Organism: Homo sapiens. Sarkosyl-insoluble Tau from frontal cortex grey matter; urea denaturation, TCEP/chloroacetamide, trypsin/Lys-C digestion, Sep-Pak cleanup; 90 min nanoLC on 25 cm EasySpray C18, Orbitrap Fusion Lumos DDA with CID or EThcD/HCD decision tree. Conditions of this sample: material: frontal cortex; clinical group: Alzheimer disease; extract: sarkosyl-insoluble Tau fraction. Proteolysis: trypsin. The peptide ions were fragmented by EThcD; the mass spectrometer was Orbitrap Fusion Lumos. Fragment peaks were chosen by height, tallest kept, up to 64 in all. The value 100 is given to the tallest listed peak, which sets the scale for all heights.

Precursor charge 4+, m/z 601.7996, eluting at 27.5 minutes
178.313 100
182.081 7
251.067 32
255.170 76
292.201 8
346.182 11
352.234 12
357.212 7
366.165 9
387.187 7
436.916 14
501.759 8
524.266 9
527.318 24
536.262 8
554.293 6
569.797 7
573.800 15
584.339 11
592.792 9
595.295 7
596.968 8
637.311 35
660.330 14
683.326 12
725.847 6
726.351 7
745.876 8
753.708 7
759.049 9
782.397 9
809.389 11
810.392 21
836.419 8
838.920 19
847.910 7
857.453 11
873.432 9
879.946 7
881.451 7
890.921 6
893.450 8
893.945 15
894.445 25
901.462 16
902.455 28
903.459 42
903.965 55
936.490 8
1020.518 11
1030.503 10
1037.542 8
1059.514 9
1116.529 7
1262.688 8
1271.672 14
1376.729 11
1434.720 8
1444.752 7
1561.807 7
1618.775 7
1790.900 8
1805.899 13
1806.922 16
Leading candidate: RDGKWQNVHFHC(cam)SGAPVAPLQ (probable)
Formula: C106H158N34O29S; Calculated monoisotopic mass: 2403.1655 Da; Matched intensity: 14%; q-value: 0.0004; From protein: Calcium/calmodulin-dependent protein kinase type II subunit beta (CAMK2B, Q13554); Residues: 646-666; Protein's organism: Homo sapiens; Precursor neutral mass: 2403.169 Da; Residues the ladder does not order: D2-G3, K4-Q6, V8-H9, F10-P16, V17-A18, P19-L20
Interpreted peaks: 357.212 (y3), 527.318 (y5), 809.389 (z15^2), 1030.503 (z18^2), 1116.529 (z20^2), 683.326 (b18^3), 346.182 (c3), 902.455 (c7), 569.797 (c9^2), 759.049 (c20^3), 1618.775 (z15+H)